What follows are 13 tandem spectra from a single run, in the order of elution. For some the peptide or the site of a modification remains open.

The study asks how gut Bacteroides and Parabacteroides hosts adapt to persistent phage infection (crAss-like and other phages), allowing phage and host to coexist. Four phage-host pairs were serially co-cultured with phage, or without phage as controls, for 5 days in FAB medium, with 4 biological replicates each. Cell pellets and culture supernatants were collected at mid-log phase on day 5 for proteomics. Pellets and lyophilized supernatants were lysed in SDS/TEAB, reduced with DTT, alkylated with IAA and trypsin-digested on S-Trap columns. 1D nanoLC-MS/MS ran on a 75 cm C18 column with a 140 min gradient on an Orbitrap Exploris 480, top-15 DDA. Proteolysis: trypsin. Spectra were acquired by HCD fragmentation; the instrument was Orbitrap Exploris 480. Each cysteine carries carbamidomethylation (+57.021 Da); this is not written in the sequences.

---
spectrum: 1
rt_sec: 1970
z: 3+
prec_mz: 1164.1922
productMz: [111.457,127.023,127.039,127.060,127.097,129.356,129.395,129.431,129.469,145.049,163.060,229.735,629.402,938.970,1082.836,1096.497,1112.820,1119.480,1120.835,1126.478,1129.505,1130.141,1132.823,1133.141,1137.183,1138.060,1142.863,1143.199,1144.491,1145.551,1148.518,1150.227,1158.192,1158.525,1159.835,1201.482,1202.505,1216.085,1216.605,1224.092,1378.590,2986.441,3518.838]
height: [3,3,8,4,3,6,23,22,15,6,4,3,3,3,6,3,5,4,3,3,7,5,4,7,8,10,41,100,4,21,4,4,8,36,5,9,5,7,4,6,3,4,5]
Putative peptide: unassigned
Observed mass: 3489.555 Da

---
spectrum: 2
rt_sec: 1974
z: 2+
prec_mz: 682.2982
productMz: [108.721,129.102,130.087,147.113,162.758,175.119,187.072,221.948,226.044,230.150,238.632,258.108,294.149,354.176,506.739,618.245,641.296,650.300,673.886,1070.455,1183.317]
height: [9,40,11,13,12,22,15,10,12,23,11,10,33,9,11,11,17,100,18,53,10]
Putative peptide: not identified
Observed mass: 1362.582 Da

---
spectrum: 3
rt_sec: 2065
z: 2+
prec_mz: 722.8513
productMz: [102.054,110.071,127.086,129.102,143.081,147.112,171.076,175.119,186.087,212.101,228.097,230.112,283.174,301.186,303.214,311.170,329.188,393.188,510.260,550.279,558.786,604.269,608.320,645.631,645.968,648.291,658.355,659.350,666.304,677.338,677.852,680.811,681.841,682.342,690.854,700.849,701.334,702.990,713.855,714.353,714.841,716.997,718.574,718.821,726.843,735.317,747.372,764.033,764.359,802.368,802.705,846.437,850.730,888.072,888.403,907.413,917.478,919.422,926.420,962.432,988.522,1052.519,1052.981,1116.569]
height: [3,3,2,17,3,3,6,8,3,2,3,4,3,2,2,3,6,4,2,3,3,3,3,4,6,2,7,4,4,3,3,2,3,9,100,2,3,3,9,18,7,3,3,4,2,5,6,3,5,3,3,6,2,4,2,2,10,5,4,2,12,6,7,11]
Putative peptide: unidentified
Observed mass: 1443.688 Da

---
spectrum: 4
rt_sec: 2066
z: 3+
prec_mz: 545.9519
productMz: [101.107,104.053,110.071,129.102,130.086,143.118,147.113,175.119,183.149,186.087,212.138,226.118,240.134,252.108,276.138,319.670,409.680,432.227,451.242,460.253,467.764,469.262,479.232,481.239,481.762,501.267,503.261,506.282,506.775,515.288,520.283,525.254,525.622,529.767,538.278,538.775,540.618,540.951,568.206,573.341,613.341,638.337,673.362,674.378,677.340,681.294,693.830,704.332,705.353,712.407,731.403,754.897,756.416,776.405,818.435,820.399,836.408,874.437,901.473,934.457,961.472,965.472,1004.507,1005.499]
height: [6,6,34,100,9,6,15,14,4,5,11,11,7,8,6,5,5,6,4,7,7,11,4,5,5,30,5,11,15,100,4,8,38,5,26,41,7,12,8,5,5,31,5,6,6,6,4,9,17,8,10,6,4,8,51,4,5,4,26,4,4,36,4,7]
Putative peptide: no confident match
Observed mass: 1634.834 Da
Some peaks fit a peptide that may have been co-isolated: GGHSGGDIHM[+15.9949]GLGNANK [z=3] - y1 147.11, b3 252.11, y5 503.26, y7 673.36, b8 681.29, y8 820.40

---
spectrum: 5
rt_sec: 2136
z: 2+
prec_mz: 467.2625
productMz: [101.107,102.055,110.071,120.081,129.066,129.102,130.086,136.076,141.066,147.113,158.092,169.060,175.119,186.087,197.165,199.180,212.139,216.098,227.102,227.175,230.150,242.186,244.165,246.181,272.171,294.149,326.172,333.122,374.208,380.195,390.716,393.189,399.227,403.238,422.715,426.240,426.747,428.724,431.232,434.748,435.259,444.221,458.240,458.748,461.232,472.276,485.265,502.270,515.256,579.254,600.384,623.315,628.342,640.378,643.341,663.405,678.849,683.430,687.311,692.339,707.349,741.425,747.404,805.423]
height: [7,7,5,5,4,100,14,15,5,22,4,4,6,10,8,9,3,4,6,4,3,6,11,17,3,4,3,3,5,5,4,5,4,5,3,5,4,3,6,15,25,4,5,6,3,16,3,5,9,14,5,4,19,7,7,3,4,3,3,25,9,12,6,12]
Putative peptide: none found
Observed mass: 932.510 Da

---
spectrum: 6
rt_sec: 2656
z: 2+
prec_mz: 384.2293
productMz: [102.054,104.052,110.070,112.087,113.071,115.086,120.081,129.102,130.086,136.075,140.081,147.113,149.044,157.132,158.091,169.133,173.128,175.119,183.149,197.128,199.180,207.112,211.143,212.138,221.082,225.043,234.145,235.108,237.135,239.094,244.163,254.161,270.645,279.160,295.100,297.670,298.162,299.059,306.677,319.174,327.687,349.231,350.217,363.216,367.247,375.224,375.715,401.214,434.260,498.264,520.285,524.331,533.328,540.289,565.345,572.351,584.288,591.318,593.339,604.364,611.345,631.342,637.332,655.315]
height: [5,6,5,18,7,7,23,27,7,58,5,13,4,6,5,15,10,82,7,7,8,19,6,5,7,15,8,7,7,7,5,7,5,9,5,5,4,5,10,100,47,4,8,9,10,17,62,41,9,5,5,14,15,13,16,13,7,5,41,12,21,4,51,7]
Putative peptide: unassigned
Observed mass: 766.444 Da

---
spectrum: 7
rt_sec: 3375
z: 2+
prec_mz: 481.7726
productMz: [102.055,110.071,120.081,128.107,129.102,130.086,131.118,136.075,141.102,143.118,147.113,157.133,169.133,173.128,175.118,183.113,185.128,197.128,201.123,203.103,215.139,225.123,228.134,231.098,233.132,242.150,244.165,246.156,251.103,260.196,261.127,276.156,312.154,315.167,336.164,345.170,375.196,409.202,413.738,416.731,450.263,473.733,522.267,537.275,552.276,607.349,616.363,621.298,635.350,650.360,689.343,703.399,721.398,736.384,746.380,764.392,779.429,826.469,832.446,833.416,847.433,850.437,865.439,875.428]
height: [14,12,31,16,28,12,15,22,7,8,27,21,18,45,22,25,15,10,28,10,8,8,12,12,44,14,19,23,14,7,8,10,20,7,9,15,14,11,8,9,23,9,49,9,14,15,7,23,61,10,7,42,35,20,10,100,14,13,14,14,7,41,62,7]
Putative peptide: LQALFTNR
Reliability: moderate, 70%
Alternative assignments: anything else (very low, 30%)
Observed mass: 961.531 Da
Interpreted peaks: [(721.40, "y6"), (120.08, "imm F"), (175.12, "y1"), (242.15, "b2"), (650.36, "y5"), (537.28, "y4"), (225.12, "b2-NH3")]
Another precursor seems to contribute: VTELFEAR [z=2] - b2 201.12, y2 246.16, y3 375.20, y4 522.27, y5 635.35, y6 764.39, y7 865.44

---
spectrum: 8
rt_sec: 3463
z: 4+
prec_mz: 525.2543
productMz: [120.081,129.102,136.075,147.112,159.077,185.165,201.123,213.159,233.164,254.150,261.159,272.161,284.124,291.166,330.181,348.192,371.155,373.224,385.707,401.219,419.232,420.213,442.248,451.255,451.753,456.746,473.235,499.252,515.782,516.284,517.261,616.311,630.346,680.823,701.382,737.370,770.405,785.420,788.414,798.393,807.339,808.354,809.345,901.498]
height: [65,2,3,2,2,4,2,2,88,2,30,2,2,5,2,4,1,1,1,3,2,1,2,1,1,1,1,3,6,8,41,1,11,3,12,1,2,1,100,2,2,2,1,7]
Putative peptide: none found
Observed mass: 2096.988 Da
Some peaks fit a peptide that may have been co-isolated: FLSALPEGSK [z=2] - y1 147.11, b2 261.16, y3 291.17, b3 348.19, b4 419.23, y5 517.26, y6 630.35, y7 701.38, y8 788.41, y9 901.50

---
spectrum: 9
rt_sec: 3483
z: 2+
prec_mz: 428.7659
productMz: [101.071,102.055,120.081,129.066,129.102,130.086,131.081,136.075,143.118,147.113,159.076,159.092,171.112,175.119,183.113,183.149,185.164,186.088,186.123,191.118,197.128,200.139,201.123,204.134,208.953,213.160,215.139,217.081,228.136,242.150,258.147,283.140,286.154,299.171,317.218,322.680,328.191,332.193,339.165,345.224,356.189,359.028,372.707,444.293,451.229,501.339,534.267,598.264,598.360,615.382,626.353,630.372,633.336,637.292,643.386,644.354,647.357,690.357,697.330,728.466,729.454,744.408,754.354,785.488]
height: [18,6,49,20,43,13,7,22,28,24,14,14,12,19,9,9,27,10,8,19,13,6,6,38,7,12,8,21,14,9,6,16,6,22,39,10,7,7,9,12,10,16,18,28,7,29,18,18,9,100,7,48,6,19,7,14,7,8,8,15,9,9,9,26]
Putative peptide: AGINAILGK
Reliability: very high, 98%
Modified residues: none; Chemical formula: C38H69N11O11; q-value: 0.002; Observed mass: 855.517 Da
Interpreted peaks: [(615.38, "y6"), (129.10, "y1-H2O"), (317.22, "y3"), (204.13, "y2"), (501.34, "y5"), (785.49, "y8"), (147.11, "y1"), (299.17, "INA internal"), (129.07, "b2"), (101.07, "a2"), (728.47, "y7"), (130.09, "y1-NH3"), (356.19, "b4"), (242.15, "b3"), (598.36, "y6-NH3"), (339.17, "b4-NH3"), (186.12, "y2-H2O")]

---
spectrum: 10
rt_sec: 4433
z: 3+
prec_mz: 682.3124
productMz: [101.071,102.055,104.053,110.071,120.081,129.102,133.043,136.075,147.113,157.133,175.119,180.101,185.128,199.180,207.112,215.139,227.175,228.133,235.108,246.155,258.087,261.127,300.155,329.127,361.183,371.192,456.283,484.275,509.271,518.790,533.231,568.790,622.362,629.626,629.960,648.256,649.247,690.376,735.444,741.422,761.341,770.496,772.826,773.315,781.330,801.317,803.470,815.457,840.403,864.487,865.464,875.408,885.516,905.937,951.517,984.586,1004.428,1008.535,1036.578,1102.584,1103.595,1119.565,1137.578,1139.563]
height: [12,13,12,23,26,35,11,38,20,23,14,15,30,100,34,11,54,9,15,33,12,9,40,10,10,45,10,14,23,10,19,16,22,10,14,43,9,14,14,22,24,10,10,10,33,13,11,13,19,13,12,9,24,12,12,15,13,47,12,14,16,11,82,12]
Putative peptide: unidentified
Observed mass: 2043.915 Da

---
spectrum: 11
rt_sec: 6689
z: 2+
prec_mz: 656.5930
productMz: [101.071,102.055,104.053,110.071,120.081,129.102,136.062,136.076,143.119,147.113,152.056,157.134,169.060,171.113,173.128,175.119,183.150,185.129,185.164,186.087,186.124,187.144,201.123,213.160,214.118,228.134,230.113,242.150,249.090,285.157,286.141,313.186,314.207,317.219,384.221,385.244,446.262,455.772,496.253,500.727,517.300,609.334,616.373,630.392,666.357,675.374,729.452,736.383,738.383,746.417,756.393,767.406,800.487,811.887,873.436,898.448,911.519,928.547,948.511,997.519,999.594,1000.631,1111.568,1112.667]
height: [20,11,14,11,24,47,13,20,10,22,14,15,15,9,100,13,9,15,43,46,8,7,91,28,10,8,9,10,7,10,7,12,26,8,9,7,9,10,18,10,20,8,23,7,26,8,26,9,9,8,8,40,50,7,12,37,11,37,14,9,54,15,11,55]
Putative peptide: none found
Observed mass: 1311.171 Da
Some peaks fit a peptide that may have been co-isolated: GQVTELGAVNVMTGIYTGR [z=3] - y1 175.12, b2 186.09, b3 285.16, y4 496.25, y5 609.33, y6 666.36, b8 756.39, y7 767.41, y8 898.45, y9 997.52

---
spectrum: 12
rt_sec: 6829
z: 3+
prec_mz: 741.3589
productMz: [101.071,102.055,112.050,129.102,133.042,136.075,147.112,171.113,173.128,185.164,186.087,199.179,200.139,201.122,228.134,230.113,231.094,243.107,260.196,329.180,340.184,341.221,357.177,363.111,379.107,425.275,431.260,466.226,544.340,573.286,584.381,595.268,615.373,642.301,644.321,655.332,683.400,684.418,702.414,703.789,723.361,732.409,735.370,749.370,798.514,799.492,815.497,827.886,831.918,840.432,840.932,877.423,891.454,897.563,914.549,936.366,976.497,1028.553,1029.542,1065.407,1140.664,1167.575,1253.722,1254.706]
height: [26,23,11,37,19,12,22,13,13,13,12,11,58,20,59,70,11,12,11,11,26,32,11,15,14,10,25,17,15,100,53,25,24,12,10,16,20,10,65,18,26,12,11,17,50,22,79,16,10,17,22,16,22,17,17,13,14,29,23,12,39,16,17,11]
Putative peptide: unassigned
Observed mass: 2221.055 Da
Some peaks fit a peptide that may have been co-isolated: MACPDM[+15.9949]TLEQNVLSALGQVK [z=3] - y1 147.11, y4 431.26, y7 702.41, y8 815.50, b8 936.37, b9 1065.41

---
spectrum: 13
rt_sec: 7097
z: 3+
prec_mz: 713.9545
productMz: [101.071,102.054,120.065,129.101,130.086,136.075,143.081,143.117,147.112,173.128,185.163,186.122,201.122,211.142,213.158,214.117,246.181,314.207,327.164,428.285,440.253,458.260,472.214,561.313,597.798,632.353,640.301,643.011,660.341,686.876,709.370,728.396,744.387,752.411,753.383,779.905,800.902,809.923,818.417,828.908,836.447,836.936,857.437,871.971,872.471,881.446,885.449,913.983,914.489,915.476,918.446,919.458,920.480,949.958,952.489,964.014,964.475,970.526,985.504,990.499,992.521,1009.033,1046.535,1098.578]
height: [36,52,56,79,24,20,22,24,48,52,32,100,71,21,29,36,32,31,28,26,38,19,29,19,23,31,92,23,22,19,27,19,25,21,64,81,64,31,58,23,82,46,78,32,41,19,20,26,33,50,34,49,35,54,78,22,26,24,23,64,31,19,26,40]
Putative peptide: none found
Observed mass: 2138.842 Da